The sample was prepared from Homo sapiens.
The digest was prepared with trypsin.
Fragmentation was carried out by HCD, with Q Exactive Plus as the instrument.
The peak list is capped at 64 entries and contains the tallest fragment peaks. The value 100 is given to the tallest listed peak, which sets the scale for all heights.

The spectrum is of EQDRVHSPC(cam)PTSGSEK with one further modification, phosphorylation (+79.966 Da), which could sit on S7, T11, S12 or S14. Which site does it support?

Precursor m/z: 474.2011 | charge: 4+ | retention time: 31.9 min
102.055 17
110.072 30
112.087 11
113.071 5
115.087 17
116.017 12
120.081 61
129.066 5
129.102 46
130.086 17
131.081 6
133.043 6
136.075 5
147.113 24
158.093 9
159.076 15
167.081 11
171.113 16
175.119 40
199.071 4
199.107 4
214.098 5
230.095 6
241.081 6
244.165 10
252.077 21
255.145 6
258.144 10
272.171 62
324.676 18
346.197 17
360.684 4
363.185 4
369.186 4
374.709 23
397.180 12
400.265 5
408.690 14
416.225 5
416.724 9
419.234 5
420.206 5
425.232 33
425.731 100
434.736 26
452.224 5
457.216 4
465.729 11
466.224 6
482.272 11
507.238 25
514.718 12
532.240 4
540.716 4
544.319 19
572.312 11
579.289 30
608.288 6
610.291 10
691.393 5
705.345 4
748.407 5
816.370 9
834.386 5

The modified site is S7, giving EQDRVHS(ph)PC(cam)PTSGSEK. What is seen for y(6) at 608.288 and y(7) at 705.345 fits S7 and does not fit T11. y(5) at 507.238, y(6) at 608.288 and y(7) at 705.345 will fit S7 but will not fit S12. There is a fit between y(4) at 420.206, y(5) at 507.238 and y(6) at 608.288 and S7, and none between y(4) at 420.206, y(5) at 507.238 and y(6) at 608.288 and S14.

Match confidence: 99%
Fragment annotation: [(102.06, "a(1)"), (110.07, "immonium H"), (112.09, "immonium R-NH3"), (129.10, "y(1)-H2O"), (130.09, "y(1)-NH3"), (133.04, "immonium C(cam)"), (147.11, "y(1)"), (241.08, "b(2)-NH3"), (258.14, "y(2)-H2O"), (363.19, "y(3)"), (420.21, "y(4)"), (466.22, "b(8)-H3PO4²⁺"), (507.24, "y(5)"), (608.29, "y(6)"), (610.29, "b(5)-H2O"), (705.35, "y(7)"), (834.39, "b(7)-H3PO4")]